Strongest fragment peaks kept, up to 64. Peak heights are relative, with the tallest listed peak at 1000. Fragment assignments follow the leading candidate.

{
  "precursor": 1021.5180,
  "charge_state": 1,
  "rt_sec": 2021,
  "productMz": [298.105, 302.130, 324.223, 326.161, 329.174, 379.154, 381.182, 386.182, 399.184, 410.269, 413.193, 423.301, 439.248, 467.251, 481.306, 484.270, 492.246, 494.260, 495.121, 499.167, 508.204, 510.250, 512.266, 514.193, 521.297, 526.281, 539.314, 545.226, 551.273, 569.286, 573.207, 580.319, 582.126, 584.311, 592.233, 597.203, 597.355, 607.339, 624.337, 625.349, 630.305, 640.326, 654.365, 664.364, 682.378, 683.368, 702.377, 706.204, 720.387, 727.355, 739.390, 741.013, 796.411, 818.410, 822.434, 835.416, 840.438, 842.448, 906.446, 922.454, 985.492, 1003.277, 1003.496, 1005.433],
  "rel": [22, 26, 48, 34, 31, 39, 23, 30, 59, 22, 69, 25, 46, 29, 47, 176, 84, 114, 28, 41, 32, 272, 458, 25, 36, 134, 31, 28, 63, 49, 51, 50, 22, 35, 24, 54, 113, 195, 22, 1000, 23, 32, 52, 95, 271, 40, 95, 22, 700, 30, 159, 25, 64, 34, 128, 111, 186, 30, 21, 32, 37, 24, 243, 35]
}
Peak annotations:
m/z 302.13: b3
m/z 324.22: internal PLI
m/z 329.17: internal IGGT
m/z 379.15: y4-H2O
m/z 399.18: b4
m/z 413.19: internal SDPL
m/z 439.25: internal DPLI
m/z 484.27: a5
m/z 492.25: y5-H2O
m/z 494.26: b5-H2O
m/z 510.25: y5
m/z 512.27: b5
m/z 539.31: internal PLIGGT
m/z 597.36: a6
m/z 607.34: b6-H2O
m/z 625.35: b6
m/z 664.36: b7-H2O
m/z 682.38: b7
m/z 702.38: y7-H2O
m/z 720.39: y7
m/z 739.39: b8
m/z 822.43: b9-H2O
m/z 835.42: y8
m/z 840.44: b9
m/z 1003.50: parent-H2O
Best hit: VSDPLIGGTY
How sure: almost certain, 99%
Not ruled out: n/a
PTMs: none
Molecular formula: C46H72N10O16
Calculated mass: 1020.5128 Da
Error: -2.0 ppm
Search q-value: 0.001
Protein match: Acetyl-coenzyme A transporter 1 (SLC33A1, O00400)
Organism: Homo sapiens
Precursor neutral mass: 1020.511 Da
Residues whose order the peaks leave open: V1-S2

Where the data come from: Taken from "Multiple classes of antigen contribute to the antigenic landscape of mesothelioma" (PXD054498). Sample organism: Homo sapiens. Pleural effusion cells lysed; HLA class I complexes immunoprecipitated with W6/32 on Protein A resin, eluted with 10% acetic acid, filtered through a 5 kDa cutoff; Evosep One Whisper 20 SPD, timsTOF Pro 2 DDA with iRT peptides. Recorded for this sample: material: pleural effusion cells; clinical group: epithelioid malignant pleural mesothelioma; extract: HLA class I peptides (W6/32 immunoprecipitation). Data were acquired on peptides that had not been treated with a protease. The spectra were recorded on Bruker Daltonics timsTOF series.